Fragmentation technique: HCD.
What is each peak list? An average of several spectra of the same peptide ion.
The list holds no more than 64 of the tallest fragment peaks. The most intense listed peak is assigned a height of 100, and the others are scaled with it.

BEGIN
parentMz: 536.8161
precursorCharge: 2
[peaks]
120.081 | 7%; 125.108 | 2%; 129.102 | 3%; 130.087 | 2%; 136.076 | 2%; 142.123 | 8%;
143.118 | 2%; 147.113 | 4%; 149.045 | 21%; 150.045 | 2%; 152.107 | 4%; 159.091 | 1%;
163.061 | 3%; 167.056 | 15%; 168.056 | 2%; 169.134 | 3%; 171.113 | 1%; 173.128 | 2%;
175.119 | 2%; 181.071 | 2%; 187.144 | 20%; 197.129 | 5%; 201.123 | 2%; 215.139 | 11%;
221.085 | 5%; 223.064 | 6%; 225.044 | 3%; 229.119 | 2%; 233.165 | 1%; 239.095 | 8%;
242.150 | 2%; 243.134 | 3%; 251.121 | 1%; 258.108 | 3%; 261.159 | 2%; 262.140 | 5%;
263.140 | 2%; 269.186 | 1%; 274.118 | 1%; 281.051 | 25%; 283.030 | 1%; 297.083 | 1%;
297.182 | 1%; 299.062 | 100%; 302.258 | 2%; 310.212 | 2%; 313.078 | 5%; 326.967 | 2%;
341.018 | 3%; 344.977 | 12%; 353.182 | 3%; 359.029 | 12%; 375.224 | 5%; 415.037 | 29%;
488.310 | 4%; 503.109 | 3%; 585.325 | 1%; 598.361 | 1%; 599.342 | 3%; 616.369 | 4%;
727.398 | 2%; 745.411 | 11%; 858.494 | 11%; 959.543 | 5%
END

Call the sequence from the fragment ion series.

The precursor m/z of 536.8161 at charge 2+ translates to a neutral mass of 1071.618 Da.

y ions, from the C-terminus, starting at water plus a proton (19.018):
y1 147.113: +128.095 = K
y2 262.140: +115.027 = D
y3 375.224: +113.084 = L/I
y4 488.310: +113.086 = L/I
y5 616.369: +128.059 = Q
y6 745.411: +129.042 = E
y7 858.494: +113.083 = L/I
y8 959.543: +101.049 = T
The gap from the last y ion to the whole peptide (MH+) is 113.08, which corresponds to L/I

From the N-terminus, the b series, with one proton (1.007) as its origin:
b2 215.139: +214.132 = possibly L/I + T
b 585.325: +370.186 = unidentified residues

The match is the peptide LTIEQLLDK. Its calculated mass is 1071.618 Da. These steps cannot tell L from I.

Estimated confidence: very high, 99%
Peak annotations:
- 147.113: y1
- 262.140: y2
- 375.224: y3
- 488.310: y4
- 616.369: y5
- 745.411: y6
- 858.494: y7
- 959.543: y8
- 215.139: b2
- 585.325: b5
- 129.102: y1-H2O
- 130.087: y1-NH3
- 598.361: y5-H2O
- 599.342: y5-NH3
- 727.398: y6-H2O
- 197.129: b2-H2O
- 310.212: b3-H2O
- 187.144: a2
- 263.140: y2 isotope